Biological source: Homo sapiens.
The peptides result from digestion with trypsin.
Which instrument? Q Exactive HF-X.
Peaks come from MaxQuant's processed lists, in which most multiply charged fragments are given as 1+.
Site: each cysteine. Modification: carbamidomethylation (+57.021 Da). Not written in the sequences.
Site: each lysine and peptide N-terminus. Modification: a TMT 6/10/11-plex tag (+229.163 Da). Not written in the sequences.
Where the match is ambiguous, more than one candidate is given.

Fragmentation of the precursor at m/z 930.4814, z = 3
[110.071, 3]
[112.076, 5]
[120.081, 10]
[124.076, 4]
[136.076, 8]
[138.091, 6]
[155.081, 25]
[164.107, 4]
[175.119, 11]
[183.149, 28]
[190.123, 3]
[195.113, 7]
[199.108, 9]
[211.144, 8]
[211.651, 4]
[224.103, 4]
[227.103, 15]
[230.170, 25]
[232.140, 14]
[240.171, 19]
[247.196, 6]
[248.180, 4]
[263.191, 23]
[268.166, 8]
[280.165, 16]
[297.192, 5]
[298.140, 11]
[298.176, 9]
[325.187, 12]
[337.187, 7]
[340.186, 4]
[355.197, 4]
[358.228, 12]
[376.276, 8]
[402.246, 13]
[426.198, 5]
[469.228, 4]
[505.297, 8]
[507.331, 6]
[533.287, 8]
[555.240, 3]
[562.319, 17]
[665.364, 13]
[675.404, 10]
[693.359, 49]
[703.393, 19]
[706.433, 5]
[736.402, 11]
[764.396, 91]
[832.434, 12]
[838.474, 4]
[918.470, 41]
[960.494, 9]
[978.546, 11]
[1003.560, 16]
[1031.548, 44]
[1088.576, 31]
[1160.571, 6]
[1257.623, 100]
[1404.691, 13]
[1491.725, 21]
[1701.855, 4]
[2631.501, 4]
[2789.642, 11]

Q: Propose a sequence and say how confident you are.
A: QFGMAPGIGPISFPEAQEGLMGIGR, near certain

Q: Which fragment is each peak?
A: 120.081 is immonium F | 155.081 is int. PG | 175.119 is y_1 | 183.149 is int. PI-CO | 199.108 is int. PE-CO | 211.144 is int. PI | 227.103 is int. PE | 230.170 is whole tag | 232.140 is y_2 | 268.166 is int. PGI | 280.165 is int. PIS-H2O | 298.140 is int. PEA | 298.176 is int. PIS | 325.187 is int. PGIG | 355.197 is int. GPIS | 358.228 is b_1 | 402.246 is y_4 | 426.198 is int. PEAQ | 505.297 is b_2 | 533.287 is y_5 | 555.240 is int. PEAQE | 562.319 is b_3 | 665.364 is a_4 | 693.359 is b_4 | 703.393 is y_7 | 736.402 is a_5 | 764.396 is b_5 | 832.434 is y_8 | 918.470 is b_7 | 960.494 is y_9 | 1003.560 is a_8 | 1031.548 is b_8 | 1088.576 is b_9 | 1160.571 is y_11 | 1257.623 is y_12 | 1404.691 is y_13 | 1491.725 is y_14 | 1701.855 is y_16

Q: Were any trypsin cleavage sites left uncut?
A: None present.

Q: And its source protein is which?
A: Mitochondrial inner membrane m-AAA protease component paraplegin (SPG7, Q9UQ90), residues 664 to 688.

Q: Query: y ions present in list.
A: y1, y2, y4, y5, y7, y8, y9, y11, y12, y13, y14 and y16.

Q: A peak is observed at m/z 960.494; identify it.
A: Ion: y_9. m/z: 960.494. Corresponds to the last 9 residues (QEGLMGIGR), charge 1+.